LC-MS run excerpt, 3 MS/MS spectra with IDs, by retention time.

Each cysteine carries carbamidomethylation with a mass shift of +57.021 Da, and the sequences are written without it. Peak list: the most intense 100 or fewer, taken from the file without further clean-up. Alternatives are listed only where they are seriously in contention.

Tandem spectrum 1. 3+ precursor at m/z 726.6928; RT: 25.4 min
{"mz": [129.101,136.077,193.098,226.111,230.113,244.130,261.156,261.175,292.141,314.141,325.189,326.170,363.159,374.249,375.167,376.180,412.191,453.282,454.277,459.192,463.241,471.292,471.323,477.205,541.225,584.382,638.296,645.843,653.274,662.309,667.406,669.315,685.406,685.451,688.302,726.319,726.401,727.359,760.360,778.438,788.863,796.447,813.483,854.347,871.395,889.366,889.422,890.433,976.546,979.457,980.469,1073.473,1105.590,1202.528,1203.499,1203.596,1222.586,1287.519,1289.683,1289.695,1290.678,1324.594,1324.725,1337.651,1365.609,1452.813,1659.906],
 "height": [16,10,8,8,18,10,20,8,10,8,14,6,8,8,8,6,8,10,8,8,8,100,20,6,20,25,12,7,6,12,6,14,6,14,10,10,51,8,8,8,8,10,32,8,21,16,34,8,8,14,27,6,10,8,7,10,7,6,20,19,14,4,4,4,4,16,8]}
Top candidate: GYKPANEEPSEYQTIPLNK
Posterior probability: 0.90
Marked peaks: 261.156 [y2], 471.292 [y4], 584.382 [y5], 813.483 [y7], 976.546 [y8], 1105.590 [y9], 1289.683 [y11], 760.360 [b7], 889.422 [b8], 1073.473 [b10], 1202.528 [b11], 1365.609 [b12], 129.101 [y1-H2O], 244.130 [y2-NH3], 453.282 [y4-H2O], 667.406 [y6-H2O], 796.447 [y7-NH3], 871.395 [b8-H2O], 788.863 [b14-H2O(2+)], 193.098 [a2], 230.113 [internal QT], 325.189 [internal PLN], 541.225 [internal PANEE], 136.077 [imm Y], 890.433 [b8+i], 1290.678 [y11+i]

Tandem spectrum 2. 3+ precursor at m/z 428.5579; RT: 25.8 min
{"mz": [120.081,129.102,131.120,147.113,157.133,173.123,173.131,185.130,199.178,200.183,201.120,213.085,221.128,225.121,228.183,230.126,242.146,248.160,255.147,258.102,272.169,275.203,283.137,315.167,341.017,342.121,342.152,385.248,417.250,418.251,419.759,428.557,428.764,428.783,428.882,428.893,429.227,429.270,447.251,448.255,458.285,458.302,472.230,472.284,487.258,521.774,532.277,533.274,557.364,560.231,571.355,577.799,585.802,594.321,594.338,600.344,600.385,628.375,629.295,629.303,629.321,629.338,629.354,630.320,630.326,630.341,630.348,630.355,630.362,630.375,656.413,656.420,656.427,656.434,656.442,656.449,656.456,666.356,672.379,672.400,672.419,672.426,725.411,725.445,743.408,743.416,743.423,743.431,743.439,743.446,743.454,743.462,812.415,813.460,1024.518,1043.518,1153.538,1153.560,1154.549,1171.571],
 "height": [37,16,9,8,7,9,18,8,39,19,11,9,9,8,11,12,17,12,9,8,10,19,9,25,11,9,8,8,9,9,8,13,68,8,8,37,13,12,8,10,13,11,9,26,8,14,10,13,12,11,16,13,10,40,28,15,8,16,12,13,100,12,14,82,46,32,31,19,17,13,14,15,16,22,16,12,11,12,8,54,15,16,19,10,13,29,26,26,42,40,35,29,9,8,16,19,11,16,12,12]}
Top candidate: LQETFAFGDKK
Posterior probability: 0.90
Marked peaks: 147.113 [y1], 275.203 [y2], 447.251 [y4], 594.321 [y5], 812.415 [y7], 585.802 [y10(2+)], 242.146 [b2], 472.230 [b4], 129.102 [y1-H2O], 1024.518 [y9-H2O], 1153.560 [y10-NH3], 225.121 [b2-NH3], 428.557 [prec(3+)], 120.081 [imm F]

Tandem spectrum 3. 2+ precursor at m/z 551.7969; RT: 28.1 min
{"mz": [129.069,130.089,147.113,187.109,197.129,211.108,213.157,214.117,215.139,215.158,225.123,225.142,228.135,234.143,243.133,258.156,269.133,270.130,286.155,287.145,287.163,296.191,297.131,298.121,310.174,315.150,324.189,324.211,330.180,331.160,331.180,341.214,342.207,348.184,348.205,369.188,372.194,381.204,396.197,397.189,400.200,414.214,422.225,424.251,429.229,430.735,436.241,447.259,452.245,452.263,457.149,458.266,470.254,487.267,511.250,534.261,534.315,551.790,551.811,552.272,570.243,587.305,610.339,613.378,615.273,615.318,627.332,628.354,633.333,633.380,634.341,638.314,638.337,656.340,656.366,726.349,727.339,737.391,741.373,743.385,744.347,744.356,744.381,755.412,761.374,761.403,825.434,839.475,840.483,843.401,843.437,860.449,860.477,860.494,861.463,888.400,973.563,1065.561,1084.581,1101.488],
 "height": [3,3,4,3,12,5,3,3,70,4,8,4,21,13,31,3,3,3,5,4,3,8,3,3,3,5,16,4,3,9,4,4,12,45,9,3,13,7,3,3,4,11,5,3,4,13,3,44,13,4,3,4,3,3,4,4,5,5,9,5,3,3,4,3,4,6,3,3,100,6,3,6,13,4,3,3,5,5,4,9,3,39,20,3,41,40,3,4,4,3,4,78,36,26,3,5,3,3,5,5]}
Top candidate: EIVQWVNSK
Posterior probability: 0.99
Marked peaks: 147.113 [y1], 234.143 [y2], 348.184 [y3], 447.259 [y4], 633.333 [y5], 761.403 [y6], 381.204 [y6(2+)], 860.449 [y7], 430.735 [y7(2+)], 973.563 [y8], 487.267 [y8(2+)], 243.133 [b2], 342.207 [b3], 470.254 [b4], 656.340 [b5], 755.412 [b6], 330.180 [y3-H2O], 331.160 [y3-NH3], 615.318 [y5-H2O], 743.385 [y6-H2O], 744.356 [y6-NH3], 372.194 [y6-H2O(2+)], 843.437 [y7-NH3], 422.225 [y7-NH3(2+)], 225.123 [b2-H2O], 324.189 [b3-H2O], 452.245 [b4-H2O], 638.337 [b5-H2O], 737.391 [b6-H2O], 215.139 [a2], 214.117 [internal VN], 228.135 [internal VQ], 286.155 [internal WV], 400.200 [internal WVN], 414.214 [internal VQW], 634.341 [y5+i]

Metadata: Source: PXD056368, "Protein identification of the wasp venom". Recorded for this sample: organism: Vespa mandarinia; material: venom sac (female wasp); extract: acetone-precipitated protein, SDS-PAGE in-gel tryptic digest. Digestion protease: trypsin. Which instrument? TripleTOF 5600+.